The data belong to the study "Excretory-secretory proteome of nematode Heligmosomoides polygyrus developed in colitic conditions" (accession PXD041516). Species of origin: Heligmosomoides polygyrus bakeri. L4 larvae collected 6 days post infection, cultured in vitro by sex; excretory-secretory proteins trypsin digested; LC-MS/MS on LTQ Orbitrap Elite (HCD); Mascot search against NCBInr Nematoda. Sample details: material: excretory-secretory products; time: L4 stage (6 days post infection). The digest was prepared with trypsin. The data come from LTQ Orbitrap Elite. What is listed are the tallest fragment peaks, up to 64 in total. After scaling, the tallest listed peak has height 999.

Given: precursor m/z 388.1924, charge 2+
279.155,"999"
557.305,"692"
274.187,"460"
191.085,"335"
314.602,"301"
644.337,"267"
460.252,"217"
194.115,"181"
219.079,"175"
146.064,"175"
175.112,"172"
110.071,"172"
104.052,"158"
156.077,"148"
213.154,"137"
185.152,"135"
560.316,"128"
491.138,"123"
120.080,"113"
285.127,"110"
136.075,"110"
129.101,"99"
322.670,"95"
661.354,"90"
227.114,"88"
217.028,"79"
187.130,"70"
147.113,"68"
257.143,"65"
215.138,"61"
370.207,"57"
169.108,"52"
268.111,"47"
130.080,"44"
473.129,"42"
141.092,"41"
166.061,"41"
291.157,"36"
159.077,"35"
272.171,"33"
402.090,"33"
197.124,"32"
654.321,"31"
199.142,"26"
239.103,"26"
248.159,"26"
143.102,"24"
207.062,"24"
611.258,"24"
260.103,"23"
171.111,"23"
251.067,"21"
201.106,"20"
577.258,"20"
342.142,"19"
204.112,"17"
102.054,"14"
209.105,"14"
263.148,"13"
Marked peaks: 279.155 is y5++ | 557.305 is y5 | 274.187 is y2 | 191.085 is a2 | 644.337 is y6 | 460.252 is y4 | 219.079 is b2 | 104.052 is immonium M | 322.670 is y6++
Possible identities:
1. MSPADVR	highly likely
Formula: C31H54N10O11S
Bond coverage: 4 of 6
Measured neutral mass: 774.370 Da
Specificity: one end was not made by the enzyme
Residues whose order the peaks leave open: A4-D5, V6-R7